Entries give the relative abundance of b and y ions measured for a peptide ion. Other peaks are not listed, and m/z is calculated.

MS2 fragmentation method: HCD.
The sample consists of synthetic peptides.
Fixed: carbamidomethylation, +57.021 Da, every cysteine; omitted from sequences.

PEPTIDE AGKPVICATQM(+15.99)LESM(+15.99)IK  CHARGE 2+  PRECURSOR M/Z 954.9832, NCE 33
147.113:391 y1
257.161:914 b3
354.214:344 b4
453.282:1000 b5
494.264:750 y4
566.366:730 b6
736.391:299 y6
1112.533:448 y9
1183.570:504 y10

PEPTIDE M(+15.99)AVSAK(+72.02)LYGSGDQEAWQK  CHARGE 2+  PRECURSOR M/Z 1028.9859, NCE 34
147.113:174 y1
219.080:915 b2
275.171:220 y2
318.148:1000 b3
405.180:237 b4
461.251:270 y3
532.288:309 y4
661.330:152 y5
676.333:112 b6
789.389:163 y6
961.437:191 y8
1048.469:165 y9
1105.491:840 y10
1268.554:775 y11
1381.638:416 y12
1652.792:101 y14
1739.823:164 y15

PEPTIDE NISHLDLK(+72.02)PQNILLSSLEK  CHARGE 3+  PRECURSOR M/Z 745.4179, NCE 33
147.113:590 y1
228.134:606 b2
276.155:239 y2
315.166:240 b3
389.239:229 y3
452.225:167 b4
476.271:173 y4
563.304:339 y5
565.309:212 b5
621.359:156 y11^2+
676.388:430 y6
680.336:509 b6
723.391:193 b12^2+
789.472:657 y7
793.420:1000 b7
902.556:99 y8
993.536:855 b8
1016.599:355 y9
1241.710:520 y11

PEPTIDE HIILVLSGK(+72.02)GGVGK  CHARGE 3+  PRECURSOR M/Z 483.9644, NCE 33
147.113:196 y1
204.134:289 y2
251.150:509 b2
303.203:92 y3
337.695:42 y7^2+
360.224:109 y4
364.234:332 b3
381.211:61 y8^2+
417.246:585 y5
477.318:1000 b4
576.387:885 b5
617.362:176 y6
674.383:467 y7
689.471:130 b6
761.415:833 y8
874.499:148 y9

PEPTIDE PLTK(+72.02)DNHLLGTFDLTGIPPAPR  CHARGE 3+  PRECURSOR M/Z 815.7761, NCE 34
175.119:155 y1
211.144:143 b2
220.634:37 y4^2+
269.161:234 y5^2+
272.172:55 y2
312.192:50 b3
343.209:26 y3
439.722:200 b7^2+
440.262:170 y4
496.264:110 b8^2+
512.308:23 b4
537.314:1000 y5
552.806:55 b9^2+
581.317:38 b10^2+
627.335:62 b5
631.841:47 b11^2+
650.398:50 y6
707.420:379 y7
741.378:45 b6
762.888:334 b13^2+
808.468:336 y8
878.437:162 b7
921.552:147 y9
991.521:89 b8
1036.579:133 y10
1104.605:160 b9
1118.092:28 y20^2+
1183.647:77 y11
1284.695:29 y12
1341.716:149 y13
1454.800:70 y14
1524.769:59 b13

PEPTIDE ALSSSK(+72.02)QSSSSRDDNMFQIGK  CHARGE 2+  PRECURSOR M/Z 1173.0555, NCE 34
147.113:253 y1
185.128:451 b2
204.134:775 y2
272.160:249 b3
317.218:1000 y3
445.277:307 y4
592.345:195 y5
646.341:113 b6
811.866:216 b15^2+
1508.682:277 b14
1571.712:356 y14
1622.725:219 b15
1699.770:154 y15
1900.834:166 b17